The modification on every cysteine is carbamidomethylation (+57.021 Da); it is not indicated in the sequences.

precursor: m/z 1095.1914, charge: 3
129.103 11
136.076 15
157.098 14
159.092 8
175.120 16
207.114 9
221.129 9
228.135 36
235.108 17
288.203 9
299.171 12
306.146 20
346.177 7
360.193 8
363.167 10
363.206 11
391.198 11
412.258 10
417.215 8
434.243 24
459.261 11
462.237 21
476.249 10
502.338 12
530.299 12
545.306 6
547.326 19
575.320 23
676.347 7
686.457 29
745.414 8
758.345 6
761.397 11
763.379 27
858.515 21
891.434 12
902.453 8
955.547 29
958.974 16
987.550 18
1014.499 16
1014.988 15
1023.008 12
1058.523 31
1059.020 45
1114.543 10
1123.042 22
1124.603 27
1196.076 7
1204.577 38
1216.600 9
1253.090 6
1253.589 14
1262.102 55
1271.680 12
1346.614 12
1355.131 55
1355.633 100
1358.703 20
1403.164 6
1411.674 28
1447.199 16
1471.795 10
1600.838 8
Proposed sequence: GVAYALWDYEAQNSDELSFHEGDALTILR
Posterior probability: 0.99
Mods: none | Theoretical neutral mass: 3282.5469 Da | Mass error: +1.7 ppm | Matched intensity: 74% | Cleavages seen: 22 of 28 | From protein: Apoptosis-stimulating of p53 protein 1 (PPP1R13B, Q96KQ4) | Position in protein: 1022-1050 | Protein's organism: Homo sapiens
Peak identities: 129.103 is a2 | 136.076 is Imm-Y | 157.098 is b2 | 159.092 is Imm-W | 175.120 is y1 | 207.114 is int(AY-CO) | 228.135 is b3 | 235.108 is int(AY) | 288.203 is y2 | 306.146 is int(AYA) | 363.206 is a4 | 391.198 is b4 | 434.243 is a5 | 462.237 is b5 | 502.338 is y4 | 547.326 is a6 | 575.320 is b6 | 686.457 is y6 | 761.397 is b7 | 858.515 is y8 | 958.974 is y17^2+ | 987.550 is y9 | 1014.499 is y18-NH3^2+ | 1023.008 is y18^2+ | 1058.523 is y19^2+ | 1059.020 is y19^2+ isotope | 1123.042 is y20^2+ | 1124.603 is y10 | 1204.577 is y21^2+ | 1253.090 is y22-H2O^2+ | 1253.589 is y22-H2O^2+ isotope | 1271.680 is y11 | 1346.614 is y23-NH3^2+ | 1355.131 is y23^2+ | 1355.633 is y23^2+ isotope | 1358.703 is y12 | 1403.164 is y24-NH3^2+ | 1411.674 is y24^2+ | 1447.199 is y25^2+ | 1471.795 is y13 | 1600.838 is y14

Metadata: The biological source of the sample is Homo sapiens. Digestion protease: trypsin. For these spectra the fragmentation method was HCD.